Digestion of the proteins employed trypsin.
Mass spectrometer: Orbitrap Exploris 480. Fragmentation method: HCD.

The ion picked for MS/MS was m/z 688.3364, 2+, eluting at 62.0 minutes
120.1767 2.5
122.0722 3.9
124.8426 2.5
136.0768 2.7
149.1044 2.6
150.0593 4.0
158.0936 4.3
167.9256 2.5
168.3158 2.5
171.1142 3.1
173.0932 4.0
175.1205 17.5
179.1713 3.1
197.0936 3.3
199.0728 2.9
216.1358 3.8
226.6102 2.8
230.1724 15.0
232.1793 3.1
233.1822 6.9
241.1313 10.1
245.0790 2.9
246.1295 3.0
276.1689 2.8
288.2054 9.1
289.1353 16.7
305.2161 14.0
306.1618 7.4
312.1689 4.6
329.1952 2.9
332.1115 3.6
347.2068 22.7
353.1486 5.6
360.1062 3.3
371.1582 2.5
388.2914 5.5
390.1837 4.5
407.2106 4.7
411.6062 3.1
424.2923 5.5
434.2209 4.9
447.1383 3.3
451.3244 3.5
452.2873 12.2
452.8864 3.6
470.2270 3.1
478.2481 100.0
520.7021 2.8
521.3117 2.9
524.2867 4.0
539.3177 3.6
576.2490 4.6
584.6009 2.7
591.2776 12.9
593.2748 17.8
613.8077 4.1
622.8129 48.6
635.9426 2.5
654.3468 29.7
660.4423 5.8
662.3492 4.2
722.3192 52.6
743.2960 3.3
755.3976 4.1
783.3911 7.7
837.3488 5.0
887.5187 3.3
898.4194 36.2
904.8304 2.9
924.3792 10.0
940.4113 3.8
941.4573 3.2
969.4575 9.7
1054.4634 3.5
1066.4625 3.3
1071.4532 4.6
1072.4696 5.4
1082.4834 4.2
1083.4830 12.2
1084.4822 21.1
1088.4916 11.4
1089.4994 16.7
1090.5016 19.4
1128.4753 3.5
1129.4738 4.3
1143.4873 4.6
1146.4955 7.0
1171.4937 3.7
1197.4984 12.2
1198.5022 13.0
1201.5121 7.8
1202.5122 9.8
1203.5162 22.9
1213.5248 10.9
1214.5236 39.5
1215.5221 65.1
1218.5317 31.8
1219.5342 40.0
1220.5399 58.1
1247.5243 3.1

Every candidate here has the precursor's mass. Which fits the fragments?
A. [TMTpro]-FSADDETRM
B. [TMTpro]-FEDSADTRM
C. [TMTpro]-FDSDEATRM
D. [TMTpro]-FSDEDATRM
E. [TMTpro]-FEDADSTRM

[TMTpro]-FSDEDATRM, choice D. Ion types: b and y; matched: 9 for A, 9 for B, 11 for C, 15 for D and 7 for E.

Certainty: near certain
Labelled peaks: 150.0593 (y1) | 289.1353 (y2-17) | 305.2161 (cleaved tag) | 306.1618 (y2) | 329.1952 (internal ATR) | 332.1115 (internal SDE) | 353.1486 (y6-17^2+) | 360.1062 (internal DED) | 390.1837 (y3-17) | 407.2106 (y3) | 424.2923 (a1) | 447.1383 (internal SDED) | 452.2873 (b1) | 478.2481 (y4) | 521.3117 (b2-18) | 539.3177 (b2) | 576.2490 (y5-17) | 593.2748 (y5) | 613.8077 (b8^2+) | 654.3468 (b3) | 722.3192 (y6) | 755.3976 (a4) | 783.3911 (b4) | 837.3488 (y7) | 898.4194 (b5) | 924.3792 (y8) | 941.4573 (a6) | 969.4575 (b6)